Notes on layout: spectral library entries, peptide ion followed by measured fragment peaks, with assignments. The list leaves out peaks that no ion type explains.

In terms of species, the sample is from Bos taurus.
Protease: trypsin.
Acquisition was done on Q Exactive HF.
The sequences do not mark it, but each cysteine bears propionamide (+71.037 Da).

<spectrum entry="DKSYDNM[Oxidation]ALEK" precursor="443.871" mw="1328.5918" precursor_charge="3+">
<mz_values>102.06 129.10 130.09 136.08 147.11 226.12 227.10 244.13 258.15 276.16 331.16 389.24 460.28 494.23 607.32 609.25 723.29</mz_values>
<intensity_values>0.10 1.00 0.24 0.24 0.54 0.25 0.07 0.10 0.23 0.25 0.07 0.27 0.29 0.12 0.09 0.09 0.09</intensity_values>
<ann>"E immonium" "y1-H2O" "y1-NH3" "Y immonium" "y1" "b2-H2O" "b2-NH3" "b2" "y2-H2O" "y2" "b3" "y3" "y4" "b4" "y5" "b5" "b6"</ann>
</spectrum>
Match probability: 0.99

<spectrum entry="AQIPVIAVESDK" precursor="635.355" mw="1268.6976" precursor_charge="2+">
<mz_values>129.10 169.13 183.08 197.13 200.10 310.21 313.19 349.17 381.25 478.21 479.27 480.32 648.32 761.40 957.52 1070.61</mz_values>
<intensity_values>0.08 0.04 0.15 0.08 1.00 0.04 0.09 0.05 0.05 0.04 0.08 0.04 0.06 0.05 0.57 0.05</intensity_values>
<ann>"y1-H2O" "int. PV-CO" "b2-NH3" "int. PV" "b2" "int. IPV" "b3" "y3" "int. PVIA" "y4" "y9 2+" "int. PVIAV" "y6" "y7" "y9" "y10"</ann>
</spectrum>
Match probability: 0.99